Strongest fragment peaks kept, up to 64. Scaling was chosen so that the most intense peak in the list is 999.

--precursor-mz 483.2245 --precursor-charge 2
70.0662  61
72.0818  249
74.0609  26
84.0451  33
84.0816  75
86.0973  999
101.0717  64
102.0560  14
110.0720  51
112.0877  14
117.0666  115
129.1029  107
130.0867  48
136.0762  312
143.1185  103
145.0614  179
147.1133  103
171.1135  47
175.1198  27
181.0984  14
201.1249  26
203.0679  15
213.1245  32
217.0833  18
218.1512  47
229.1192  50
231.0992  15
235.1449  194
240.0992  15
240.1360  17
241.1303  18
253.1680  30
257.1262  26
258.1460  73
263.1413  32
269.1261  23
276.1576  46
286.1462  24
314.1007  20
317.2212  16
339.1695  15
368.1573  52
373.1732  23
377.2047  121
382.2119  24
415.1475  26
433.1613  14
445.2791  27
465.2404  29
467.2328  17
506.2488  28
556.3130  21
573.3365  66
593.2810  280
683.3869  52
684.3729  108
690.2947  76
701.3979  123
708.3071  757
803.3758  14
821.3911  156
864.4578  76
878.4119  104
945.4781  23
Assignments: 86.0973 [imm L/I] | 708.3071 [y(6)] | 593.2810 [y(5)] | 145.0614 [b(2)] | 821.3911 [y(7)] | 377.2047 [y(3)] | 117.0666 [a(2)] | 129.1029 [y(1)-H2O] | 878.4119 [y(8)] | 147.1133 [y(1)] | 143.1185 [internal-GL-CO] | 690.2947 [b(7)] | 84.0816 [imm K-NH3] | 258.1460 [b(3)] | 229.1192 [internal-LD] | 130.0867 [y(1)-NH3] | 171.1135 [internal-GL] | 276.1576 [y(2)] | 84.0451 [imm E-H2O] | 506.2488 [y(4)] | 74.0609 [imm T] | 201.1249 [internal-LD-CO] | 373.1732 [b(4)] | 217.0833 [internal-SE] | 240.1360 [b(3)-H2O] | 203.0679 [internal-DS] | 231.0992 [internal-ET] | 433.1613 [internal-DSET] | 102.0560 [imm E] | 803.3758 [y(7)-H2O]
Leading candidate: SGLDSETEK
ID confidence: 0.99
Molecular formula: C38H64N10O19; Monoisotopic mass: 964.4349 Da; Precursor mass error: -0.5 ppm; Intensity explained: 66%; Source protein: tRNA/tmRNA (uracil-C(5))-methyltransferase (trmA, A0A7H8UBJ6); Observed mass: 964.434 Da

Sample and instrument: The sample derives from Enterobacter cloacae. The sample: strain: ATCC 23355; material: cell lysate; extract: streptavidin enrichment of click-labelled proteins. Digestion of the proteins employed trypsin. MS/MS acquired on Q Exactive Plus. Fragments with a clear isotope pattern were recalculated as singly charged ions.